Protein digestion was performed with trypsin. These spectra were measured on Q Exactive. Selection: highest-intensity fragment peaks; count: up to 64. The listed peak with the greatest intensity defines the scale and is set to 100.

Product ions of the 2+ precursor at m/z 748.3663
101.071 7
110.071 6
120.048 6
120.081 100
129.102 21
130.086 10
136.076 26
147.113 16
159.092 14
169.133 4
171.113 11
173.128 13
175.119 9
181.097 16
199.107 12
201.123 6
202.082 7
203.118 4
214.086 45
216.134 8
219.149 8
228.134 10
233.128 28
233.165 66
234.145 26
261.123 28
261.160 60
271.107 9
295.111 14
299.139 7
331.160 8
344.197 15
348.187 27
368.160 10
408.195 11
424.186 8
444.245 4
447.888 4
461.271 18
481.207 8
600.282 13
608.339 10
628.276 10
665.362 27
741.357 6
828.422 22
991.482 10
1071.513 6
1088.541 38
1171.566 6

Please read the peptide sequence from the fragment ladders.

The uncharged mass of the precursor at m/z 748.3663 (2+) is 1494.718 Da.

y series, C-terminal residue first, counted from water plus a proton (19.018):
y1 147.113: +128.095 = K
y2 234.145: +87.032 = S
y3 348.187: +114.042 = N
y4 461.271: +113.084 = L/I
y5 608.339: +147.068 = F
y6 665.362: +57.023 = G
y7 828.422: +163.060 = Y
y8 991.482: +163.060 = Y
y9 1088.541: +97.059 = P
From the final y ion to the whole peptide (MH+): 407.18 = a stretch that the mass alone does not identify

The b series is read from the N-terminus and starts from a proton (1.007):
b2 261.160: +260.153 = a gap consistent with F + L/I
b3 408.195: +147.035 = M(+15.99)

These singly charged ions give only part of the sequence: {260.153}M[Oxidation]PYYGFLNSK. Leu and Ile weigh the same, so both are written L.

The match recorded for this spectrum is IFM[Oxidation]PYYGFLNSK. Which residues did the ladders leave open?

IF weighs 260.152, for the gap of 260.153.
Its calculated mass is 1494.722 Da, and the precursor gives 1494.718.

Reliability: 0.99
Interpreted peaks:
ion	m/z
y1	147.113
y2	234.145
y3	348.187
y4	461.271
y5	608.339
y6	665.362
y7	828.422
y8	991.482
y9	1088.541
b2	261.160
b3	408.195
y1-H2O	129.102
y1-NH3	130.086
y2-H2O	216.134
y3-NH3	331.160
y4-NH3	444.245
y9-NH3	1071.513
b3-CH4SO	344.197
a2	233.165
int NS	202.082
int LN	228.134
int PY-CO	233.128
int PY	261.123
int FM[Oxidation]	295.111
int YGF	368.160
int PYY	424.186
int PYYG	481.207
int PYYGF	628.276
int PYYGFL	741.357
F immonium	120.081
Y immonium	136.076